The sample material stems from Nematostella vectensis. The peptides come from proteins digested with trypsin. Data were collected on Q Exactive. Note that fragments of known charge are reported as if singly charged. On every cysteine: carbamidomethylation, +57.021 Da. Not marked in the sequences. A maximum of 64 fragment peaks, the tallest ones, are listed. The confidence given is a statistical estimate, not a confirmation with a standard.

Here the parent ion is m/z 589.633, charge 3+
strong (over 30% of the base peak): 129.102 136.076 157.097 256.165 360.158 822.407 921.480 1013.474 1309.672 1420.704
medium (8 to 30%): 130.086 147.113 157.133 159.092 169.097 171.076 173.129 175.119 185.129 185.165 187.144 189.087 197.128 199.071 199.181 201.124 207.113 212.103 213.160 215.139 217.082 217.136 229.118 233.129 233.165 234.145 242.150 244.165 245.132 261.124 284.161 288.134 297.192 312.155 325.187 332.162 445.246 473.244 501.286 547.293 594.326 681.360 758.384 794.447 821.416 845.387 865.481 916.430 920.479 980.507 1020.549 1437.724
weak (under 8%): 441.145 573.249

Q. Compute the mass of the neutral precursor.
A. 1765.877 Da, where the mass equals 3 times (m/z − 1.00728).

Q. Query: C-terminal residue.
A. Lysine, written K.

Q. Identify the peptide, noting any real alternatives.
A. ESLQSEIDALSTMSKK (confident, 99%)

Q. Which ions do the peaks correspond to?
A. y1 at 147.113, y5 at 594.326, y6 at 681.360, y7 at 794.447, y8 at 865.481, y9 at 980.507, y10^2 at 547.293, y12 at 1309.672, y13 at 1437.724, b2 at 217.082, y1-H2O at 129.102, y1-NH3 at 130.086, y13-NH3 at 1420.704, b2-H2O at 199.071, b3-H2O at 312.155, a2 at 189.087

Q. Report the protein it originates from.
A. Tripeptidyl-peptidase 2 (NEMVEDRAFT_v1g176183, A7T1C0), residues 171 to 186.

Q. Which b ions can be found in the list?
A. b2.

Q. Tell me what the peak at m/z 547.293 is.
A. m/z 547.293 is labelled y10^2, which refers to the last 10 residues (IDALSTMSKK), charge 2+.